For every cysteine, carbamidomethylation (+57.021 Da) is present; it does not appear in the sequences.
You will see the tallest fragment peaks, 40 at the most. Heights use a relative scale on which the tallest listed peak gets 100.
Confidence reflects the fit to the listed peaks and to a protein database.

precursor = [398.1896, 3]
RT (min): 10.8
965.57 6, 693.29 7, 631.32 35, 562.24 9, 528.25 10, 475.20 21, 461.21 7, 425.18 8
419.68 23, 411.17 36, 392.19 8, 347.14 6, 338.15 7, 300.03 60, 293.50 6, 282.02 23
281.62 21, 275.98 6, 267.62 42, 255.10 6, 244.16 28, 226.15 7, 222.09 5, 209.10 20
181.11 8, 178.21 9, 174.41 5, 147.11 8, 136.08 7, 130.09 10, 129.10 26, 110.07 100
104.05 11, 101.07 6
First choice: HAESHMQQPK (prob. 0.99)
Mods: none; Elemental formula: C49H77N17O16S; Monoisotopic mass: 1191.5455 Da; Precursor mass error: +1.2 ppm; Explained intensity: 65%; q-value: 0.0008; Observed mass: 1191.547 Da; Residues whose order the peaks leave open: none
Annotation:
immonium Q 101.07
immonium M 104.05
immonium H 110.07
y1-18 129.10
y1-17 130.09
y1 147.11
a2 181.11
b2 209.10
y2-18 226.15
y2 244.16
b5^2+ 281.62
b3 338.15
b6^2+ 347.14
p-18^3+ 392.19
b7^2+ 411.17
b4 425.18
b8^2+ 475.20
y9^2+ 528.25
b5 562.24
y5 631.32

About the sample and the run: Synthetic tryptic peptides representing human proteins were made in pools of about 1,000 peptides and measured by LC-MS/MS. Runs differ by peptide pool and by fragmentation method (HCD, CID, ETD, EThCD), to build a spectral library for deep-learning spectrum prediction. The sample: run type: standard; material: synthetic tryptic peptide pool. Note that the data were acquired on Orbitrap Fusion ETD with HCD fragmentation. The peptides are synthetic standards.